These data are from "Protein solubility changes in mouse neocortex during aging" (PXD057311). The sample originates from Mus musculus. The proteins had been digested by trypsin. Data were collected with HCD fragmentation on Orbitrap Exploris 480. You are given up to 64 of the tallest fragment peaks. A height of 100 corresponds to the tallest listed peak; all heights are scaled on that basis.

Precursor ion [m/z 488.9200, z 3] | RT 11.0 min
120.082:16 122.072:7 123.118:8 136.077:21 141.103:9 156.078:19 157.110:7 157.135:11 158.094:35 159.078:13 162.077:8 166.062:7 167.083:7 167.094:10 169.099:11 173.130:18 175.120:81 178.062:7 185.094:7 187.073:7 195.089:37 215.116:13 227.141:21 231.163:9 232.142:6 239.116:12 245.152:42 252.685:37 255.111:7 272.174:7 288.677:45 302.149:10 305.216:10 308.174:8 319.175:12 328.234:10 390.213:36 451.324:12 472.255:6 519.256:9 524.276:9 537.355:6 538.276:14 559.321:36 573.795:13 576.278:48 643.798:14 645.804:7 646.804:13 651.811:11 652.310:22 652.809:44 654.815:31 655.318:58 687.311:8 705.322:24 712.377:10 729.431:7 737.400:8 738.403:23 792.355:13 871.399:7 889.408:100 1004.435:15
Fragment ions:
- y1, 175.120
- y2, 232.142
- y3, 319.175
- y4, 390.213
- y5, 519.256
- y6, 576.278
- y7, 705.322
- y8, 792.355
- y9, 889.408
- y10, 1004.435
- b1^2+, 231.163
- b2^2+, 288.677
- b7^2+, 538.276
- b8^2+, 573.795
- y1-H2O, 157.110
- y1-NH3, 158.094
- y2-NH3, 215.116
- y3-NH3, 302.149
- y7-H2O, 687.311
- y9-H2O, 871.399
- b2-NH3, 559.321
- internal AS, 159.078
- internal PS-H2O, 167.083
- internal PS, 185.094
- internal EG, 187.073
- tag ion, 305.216
Possible identities:
1. (+304.21)-RDPSEGEASGR (prob. 0.99)
Mods: a TMTpro tag on the N-terminus
Precursor mass error: +6.3 ppm
Matched intensity: 49%
Bonds covered: 10 of 10
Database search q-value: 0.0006
Source protein: Serine/threonine-protein kinase MARK1 (Mark1, Q8VHJ5)
Protein's organism: Mus musculus
Stretches of unproven order: none